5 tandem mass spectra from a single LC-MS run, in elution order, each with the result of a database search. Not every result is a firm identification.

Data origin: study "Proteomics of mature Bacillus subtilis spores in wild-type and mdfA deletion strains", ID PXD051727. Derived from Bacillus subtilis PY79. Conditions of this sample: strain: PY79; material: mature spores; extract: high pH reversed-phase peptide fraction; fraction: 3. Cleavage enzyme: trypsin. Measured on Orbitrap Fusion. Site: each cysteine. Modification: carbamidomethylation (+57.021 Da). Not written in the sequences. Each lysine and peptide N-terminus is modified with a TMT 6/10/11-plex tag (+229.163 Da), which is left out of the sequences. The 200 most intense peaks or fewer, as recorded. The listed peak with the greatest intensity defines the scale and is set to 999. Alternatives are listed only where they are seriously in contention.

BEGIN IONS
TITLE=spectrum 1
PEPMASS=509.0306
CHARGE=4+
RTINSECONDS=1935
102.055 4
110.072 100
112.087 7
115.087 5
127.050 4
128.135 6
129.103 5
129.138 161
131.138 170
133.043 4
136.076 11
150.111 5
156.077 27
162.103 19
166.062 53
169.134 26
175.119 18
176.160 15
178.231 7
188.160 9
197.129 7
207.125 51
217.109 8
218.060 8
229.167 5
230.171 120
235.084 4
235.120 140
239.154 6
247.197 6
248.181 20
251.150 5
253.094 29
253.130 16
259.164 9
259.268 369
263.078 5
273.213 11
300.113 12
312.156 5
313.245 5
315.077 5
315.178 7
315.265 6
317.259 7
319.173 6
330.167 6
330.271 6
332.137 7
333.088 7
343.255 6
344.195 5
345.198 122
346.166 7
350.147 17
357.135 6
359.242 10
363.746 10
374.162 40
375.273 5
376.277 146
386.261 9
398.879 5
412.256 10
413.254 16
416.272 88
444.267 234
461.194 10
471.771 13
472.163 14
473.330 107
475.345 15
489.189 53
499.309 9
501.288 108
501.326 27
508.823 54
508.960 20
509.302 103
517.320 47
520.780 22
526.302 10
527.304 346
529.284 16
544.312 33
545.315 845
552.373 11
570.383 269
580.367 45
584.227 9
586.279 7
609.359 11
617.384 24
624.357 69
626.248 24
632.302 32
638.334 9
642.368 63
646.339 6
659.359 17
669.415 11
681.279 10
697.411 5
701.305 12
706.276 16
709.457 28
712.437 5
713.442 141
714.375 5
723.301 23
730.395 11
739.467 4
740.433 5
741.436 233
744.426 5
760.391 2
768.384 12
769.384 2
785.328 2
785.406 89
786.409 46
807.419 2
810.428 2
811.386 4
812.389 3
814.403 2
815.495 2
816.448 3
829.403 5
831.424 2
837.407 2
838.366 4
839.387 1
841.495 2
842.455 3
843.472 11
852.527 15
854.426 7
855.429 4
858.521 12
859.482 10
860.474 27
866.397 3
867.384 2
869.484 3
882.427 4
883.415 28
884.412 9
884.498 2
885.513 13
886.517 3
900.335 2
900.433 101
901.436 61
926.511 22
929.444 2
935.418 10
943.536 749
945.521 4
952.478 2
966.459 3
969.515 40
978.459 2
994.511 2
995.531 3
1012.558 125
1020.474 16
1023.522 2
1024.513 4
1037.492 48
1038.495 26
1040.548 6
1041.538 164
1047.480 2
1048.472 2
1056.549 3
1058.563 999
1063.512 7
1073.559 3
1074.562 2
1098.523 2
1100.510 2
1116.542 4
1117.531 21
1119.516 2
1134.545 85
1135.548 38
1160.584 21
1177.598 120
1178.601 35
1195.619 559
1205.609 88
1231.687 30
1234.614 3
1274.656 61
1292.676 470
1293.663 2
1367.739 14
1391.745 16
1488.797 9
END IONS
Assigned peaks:
immonium H 110.072
immonium R-NH3 112.087
reporter 128.135
reporter 129.138
reporter 131.138
immonium C(cam) 133.043
int. PV-CO 169.134
int. PV 197.129
int. PH-CO 207.125
int. GC 218.060
whole tag 230.171
int. PH 235.120
int. HN(deam) 253.094
int. N(deam)GC 333.088
b1 345.198
int. PHN(deam) 350.147
y4^2 363.746
int. GCR 374.162
y1 376.277
a2 416.272
b2 444.267
y2 473.330
int. N(deam)GCR 489.189
a3 517.320
b3-H2O 527.304
b3 545.315
y3-H2O 552.373
y3 570.383
b4-H2O 624.357
y9-NH3^2 638.334
b4 642.368
y4-NH3 709.457
a5 713.442
int. PHN(deam)GCR 723.301
b5 741.436
y5-NH3 869.484
y6-NH3 926.511
y6 943.536
y7-NH3 1041.538
y7 1058.563
b8-NH3 1073.559
b8-NH3 M+1 1074.562
y8 1195.619
y9 1292.676
y10 1391.745
y11 1488.797
Candidates, best first:
#1 DVTPVPHN(deam)GCRPPK	0.99

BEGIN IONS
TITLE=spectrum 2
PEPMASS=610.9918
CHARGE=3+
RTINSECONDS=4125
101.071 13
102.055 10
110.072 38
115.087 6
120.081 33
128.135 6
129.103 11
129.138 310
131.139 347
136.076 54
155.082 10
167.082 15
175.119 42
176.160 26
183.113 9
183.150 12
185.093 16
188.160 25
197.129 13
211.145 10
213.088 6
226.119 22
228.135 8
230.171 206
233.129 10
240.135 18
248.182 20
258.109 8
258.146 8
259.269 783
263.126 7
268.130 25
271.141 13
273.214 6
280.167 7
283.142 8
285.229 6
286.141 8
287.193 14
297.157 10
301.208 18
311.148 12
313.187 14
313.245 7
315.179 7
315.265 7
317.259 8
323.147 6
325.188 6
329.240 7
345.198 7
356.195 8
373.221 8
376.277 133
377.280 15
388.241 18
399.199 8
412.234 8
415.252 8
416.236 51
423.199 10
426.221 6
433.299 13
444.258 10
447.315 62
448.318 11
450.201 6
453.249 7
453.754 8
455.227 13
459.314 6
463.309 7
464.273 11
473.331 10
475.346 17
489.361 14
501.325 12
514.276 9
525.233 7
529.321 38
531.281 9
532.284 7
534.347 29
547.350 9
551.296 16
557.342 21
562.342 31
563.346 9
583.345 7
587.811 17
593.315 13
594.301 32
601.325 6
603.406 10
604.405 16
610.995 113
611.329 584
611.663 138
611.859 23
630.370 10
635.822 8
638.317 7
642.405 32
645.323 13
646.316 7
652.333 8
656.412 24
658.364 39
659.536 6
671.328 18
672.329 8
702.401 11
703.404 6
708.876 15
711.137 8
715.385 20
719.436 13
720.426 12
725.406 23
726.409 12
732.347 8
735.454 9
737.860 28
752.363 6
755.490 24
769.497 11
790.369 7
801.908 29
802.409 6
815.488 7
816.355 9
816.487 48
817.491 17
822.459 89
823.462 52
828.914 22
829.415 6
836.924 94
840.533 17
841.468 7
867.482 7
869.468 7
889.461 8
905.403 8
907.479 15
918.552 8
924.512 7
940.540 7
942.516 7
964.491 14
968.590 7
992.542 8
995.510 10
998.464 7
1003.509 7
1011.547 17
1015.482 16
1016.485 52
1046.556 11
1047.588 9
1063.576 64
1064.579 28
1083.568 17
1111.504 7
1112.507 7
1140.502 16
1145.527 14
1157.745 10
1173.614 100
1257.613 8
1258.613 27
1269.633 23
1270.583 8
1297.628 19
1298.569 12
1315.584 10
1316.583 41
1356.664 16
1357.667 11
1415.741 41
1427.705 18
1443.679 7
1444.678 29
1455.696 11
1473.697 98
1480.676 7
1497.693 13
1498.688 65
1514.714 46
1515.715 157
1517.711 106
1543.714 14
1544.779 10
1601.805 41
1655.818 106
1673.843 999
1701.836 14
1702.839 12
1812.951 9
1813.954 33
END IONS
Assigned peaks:
immonium E 102.055
immonium F 120.081
reporter 128.135
reporter 129.138
reporter 131.139
whole tag 230.171
b1 287.193
y1 376.277
y1 M+1 377.280
a2 388.241
b2 416.236
y2 447.315
y2 M+1 448.318
a3 501.325
b3 529.321
y3 534.347
precursor^3 610.995
a4 630.370
b4 658.364
b5 715.385
y6 889.461
b7 942.516
y7 1003.509
y9 1173.614
a10 1269.633
b10 1297.628
y11 1415.741
a12 1427.705
b12 1455.696
y12 1544.779
Candidates, best first:
#1 GELEGINFGESAK, carrying a sodium ion in place of a proton (+21.982 Da) at an undetermined site	0.40

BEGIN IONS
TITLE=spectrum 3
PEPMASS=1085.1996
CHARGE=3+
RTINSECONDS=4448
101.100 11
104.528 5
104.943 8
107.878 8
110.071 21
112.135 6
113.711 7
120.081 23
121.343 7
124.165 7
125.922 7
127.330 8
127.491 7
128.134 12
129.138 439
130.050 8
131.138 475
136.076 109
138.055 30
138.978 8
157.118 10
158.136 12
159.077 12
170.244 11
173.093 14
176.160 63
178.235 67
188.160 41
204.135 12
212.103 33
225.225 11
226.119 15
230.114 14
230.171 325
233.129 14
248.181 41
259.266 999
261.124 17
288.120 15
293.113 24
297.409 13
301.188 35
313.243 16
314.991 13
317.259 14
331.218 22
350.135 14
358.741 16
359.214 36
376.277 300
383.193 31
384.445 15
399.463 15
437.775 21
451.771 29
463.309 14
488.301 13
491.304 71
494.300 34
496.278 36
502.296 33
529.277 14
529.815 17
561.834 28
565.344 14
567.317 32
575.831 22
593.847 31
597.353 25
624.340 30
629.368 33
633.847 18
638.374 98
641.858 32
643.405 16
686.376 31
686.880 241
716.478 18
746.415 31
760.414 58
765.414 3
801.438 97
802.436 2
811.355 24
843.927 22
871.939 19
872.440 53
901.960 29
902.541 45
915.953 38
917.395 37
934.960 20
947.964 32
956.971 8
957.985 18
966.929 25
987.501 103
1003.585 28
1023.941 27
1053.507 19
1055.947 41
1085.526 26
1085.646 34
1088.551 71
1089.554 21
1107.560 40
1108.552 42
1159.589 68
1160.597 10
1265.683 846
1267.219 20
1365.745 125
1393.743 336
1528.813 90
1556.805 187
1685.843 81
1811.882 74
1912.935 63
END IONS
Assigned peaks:
immonium F 120.081
reporter 128.134
reporter 129.138
reporter 131.138
immonium Y 136.076
int. TG 159.077
int. AT 173.093
int. ATG-H2O 212.103
int. ATG 230.114
whole tag 230.171
int. GET 288.120
int. YE 293.113
a1 331.218
int. YEG 350.135
b2^2 358.741
b1 359.214
y1 376.277
b4^2 451.771
y2 491.304
b5^2 502.296
b6-NH3^2 567.317
b6^2 575.831
b7-H2O^2 624.340
y3 638.374
b2 716.478
y4 801.438
y4 M+1 802.436
b11^2 871.939
b11^2 M+1 872.440
b4 902.541
b13-H2O^2 956.971
y6 987.501
b5 1003.585
y7 1088.551
y7 M+1 1089.554
y8 1159.589
y8 M+1 1160.597
b7 1265.683
a8 1365.745
b8 1393.743
a9 1528.813
b9 1556.805
b10 1685.843
b12-H2O 1811.882
b13-H2O 1912.935
Candidates, best first:
#1 EKGETFDQYEGSTYATGEYFDK via the M+1 peak	0.99

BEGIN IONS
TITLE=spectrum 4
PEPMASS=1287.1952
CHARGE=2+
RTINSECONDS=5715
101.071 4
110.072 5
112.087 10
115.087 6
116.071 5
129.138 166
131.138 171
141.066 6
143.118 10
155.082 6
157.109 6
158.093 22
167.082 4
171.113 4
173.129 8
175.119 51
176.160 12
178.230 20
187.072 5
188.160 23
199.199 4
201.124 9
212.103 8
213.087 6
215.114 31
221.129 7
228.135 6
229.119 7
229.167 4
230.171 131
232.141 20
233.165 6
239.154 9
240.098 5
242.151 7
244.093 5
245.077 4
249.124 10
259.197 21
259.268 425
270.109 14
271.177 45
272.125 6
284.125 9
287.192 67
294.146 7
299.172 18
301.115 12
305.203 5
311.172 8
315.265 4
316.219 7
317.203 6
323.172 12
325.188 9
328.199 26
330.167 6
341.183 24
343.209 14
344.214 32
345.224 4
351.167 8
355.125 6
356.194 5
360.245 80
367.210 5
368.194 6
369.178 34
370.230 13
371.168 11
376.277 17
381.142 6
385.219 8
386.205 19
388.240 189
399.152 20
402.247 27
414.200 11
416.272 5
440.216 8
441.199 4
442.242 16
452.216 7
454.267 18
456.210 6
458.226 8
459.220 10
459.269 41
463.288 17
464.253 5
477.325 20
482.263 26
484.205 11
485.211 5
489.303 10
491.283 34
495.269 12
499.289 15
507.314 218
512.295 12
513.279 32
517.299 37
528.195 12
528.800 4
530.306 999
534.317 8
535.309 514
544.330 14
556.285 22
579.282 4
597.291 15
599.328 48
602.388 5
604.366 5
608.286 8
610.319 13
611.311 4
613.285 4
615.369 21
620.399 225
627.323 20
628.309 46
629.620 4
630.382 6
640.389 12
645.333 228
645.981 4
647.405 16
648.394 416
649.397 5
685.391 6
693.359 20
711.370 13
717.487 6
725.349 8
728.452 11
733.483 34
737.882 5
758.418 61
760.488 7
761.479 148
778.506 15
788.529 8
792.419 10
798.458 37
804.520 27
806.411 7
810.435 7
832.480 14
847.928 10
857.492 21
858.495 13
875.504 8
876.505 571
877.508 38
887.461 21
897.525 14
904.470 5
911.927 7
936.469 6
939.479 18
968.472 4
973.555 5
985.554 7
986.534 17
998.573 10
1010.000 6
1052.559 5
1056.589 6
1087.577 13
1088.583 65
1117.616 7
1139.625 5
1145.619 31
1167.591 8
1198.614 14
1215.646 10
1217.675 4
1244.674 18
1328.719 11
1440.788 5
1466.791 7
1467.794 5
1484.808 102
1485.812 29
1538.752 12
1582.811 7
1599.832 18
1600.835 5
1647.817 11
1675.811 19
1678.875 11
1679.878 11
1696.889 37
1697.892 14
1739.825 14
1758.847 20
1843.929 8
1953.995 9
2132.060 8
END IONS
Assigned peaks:
immonium Q 101.071
immonium R-NH3 112.087
reporter 129.138
reporter 131.138
int. GI-CO 143.118
y1-H2O 157.109
y1-NH3 158.093
int. GI 171.113
int. TV-CO 173.129
y1 175.119
int. N(deam)A 187.072
int. TV 201.124
int. DP 213.087
y2-NH3 215.114
int. TF-CO 221.129
int. GGI 228.135
int. ID 229.119
whole tag 230.171
y2 232.141
int. IQ 242.151
int. N(deam)AG 244.093
int. TF 249.124
a1 259.197
int. PDG 270.109
int. DGV 272.125
b1 287.192
int. AGGI 299.172
int. N(deam)AGG 301.115
y3-NH3 328.199
int. TVE 330.167
y3 345.224
a2 360.245
int. PDGV 369.178
b2-H2O 370.230
y4-NH3 385.219
b2 388.240
y4 402.247
int. IDPD 441.199
y5-NH3 442.242
int. QTVE 458.226
y5 459.269
int. PDGVI 482.263
a3 507.314
y6-NH3 513.279
b3-H2O 517.299
y6 530.306
b3 535.309
int. PDGVIQ 610.319
a4 620.399
y7-NH3 628.309
b4-H2O 630.382
y7 645.333
b4 648.394
b4 M+1 649.397
a5 733.483
y8 758.418
b5 761.479
b6 876.505
b6 M+1 877.508
y9 887.461
b7 973.555
y10 986.534
y11 1087.577
b8 1088.583
y12-NH3 1198.614
y12 1215.646
b10 1244.674
y13 1328.719
y15-H2O 1466.791
y15-H2O M+1 1467.794
y15 1484.808
y15 M+1 1485.812
y16-NH3 1582.811
y16 1599.832
y16 M+1 1600.835
y17-H2O 1678.875
y17-H2O M+1 1679.878
y17 1696.889
y17 M+1 1697.892
Candidates, best first:
#1 GTFIIDPDGVIQTVEIN(deam)AGGIGR via the M+1 peak	0.90

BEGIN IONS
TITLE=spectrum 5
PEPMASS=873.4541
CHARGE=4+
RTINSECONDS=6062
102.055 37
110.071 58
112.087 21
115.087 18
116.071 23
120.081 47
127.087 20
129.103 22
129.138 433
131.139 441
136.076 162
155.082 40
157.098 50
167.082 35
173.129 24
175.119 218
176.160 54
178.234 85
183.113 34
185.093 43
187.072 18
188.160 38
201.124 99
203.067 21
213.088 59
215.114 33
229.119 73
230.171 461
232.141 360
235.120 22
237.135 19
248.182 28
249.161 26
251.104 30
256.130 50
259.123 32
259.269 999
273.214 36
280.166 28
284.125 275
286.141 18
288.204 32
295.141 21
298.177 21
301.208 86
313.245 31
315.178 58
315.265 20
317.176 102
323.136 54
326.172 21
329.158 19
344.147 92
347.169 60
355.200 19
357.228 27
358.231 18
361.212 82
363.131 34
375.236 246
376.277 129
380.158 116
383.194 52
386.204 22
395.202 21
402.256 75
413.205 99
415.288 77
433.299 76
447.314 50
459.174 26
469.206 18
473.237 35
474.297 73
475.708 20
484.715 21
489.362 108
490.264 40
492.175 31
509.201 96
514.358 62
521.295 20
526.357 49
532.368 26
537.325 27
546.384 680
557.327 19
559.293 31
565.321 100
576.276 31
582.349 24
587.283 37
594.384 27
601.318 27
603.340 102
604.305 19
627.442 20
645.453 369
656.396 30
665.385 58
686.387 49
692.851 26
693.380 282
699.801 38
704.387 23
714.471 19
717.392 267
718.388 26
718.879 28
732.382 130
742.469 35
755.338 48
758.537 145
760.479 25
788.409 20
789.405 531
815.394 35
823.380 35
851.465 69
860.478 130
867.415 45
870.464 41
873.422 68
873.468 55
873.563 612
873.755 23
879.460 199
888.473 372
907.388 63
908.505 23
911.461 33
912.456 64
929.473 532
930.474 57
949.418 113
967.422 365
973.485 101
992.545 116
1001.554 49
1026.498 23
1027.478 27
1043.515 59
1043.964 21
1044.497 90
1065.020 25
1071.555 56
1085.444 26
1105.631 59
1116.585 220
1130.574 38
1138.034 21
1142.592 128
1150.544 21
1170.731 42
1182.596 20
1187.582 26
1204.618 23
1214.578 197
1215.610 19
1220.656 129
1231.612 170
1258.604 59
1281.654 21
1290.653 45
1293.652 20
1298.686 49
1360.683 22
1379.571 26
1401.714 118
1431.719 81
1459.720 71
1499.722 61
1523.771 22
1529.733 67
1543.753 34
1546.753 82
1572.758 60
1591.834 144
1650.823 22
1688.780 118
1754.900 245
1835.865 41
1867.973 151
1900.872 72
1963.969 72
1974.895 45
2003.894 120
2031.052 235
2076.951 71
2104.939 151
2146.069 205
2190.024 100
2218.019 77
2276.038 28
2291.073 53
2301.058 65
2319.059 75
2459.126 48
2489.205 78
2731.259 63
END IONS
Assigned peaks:
immonium E 102.055
immonium H 110.071
immonium R-NH3 112.087
reporter 129.138
reporter 131.139
immonium Y 136.076
y1 175.119
y2-NH3 215.114
whole tag 230.171
y2 232.141
int. EGV 286.141
y3-H2O 329.158
int. LDD 344.147
y3 347.169
b1 361.212
int. DDID 459.174
b2 474.297
y5 576.276
b3 603.340
a4 704.387
b4 732.382
b5 789.405
a6 860.478
b6-H2O 870.464
b6 888.473
b7 1001.554
y9-NH3 1026.498
y9 1043.515
y18-NH3^2 1065.020
b8 1116.585
y10-NH3 1182.596
b19-NH3^2 1215.610
b9 1231.612
y11-NH3 1281.654
y11 1298.686
b11 1459.720
y14 1591.834
y15 1754.900
y16 1867.973
y17 2031.052
y18 2146.069
y21 2489.205
Candidates, best first:
#1 MIEEGVLDDIDYLYGVHVRPIQETQN(deam)GR via the M+1 peak	0.90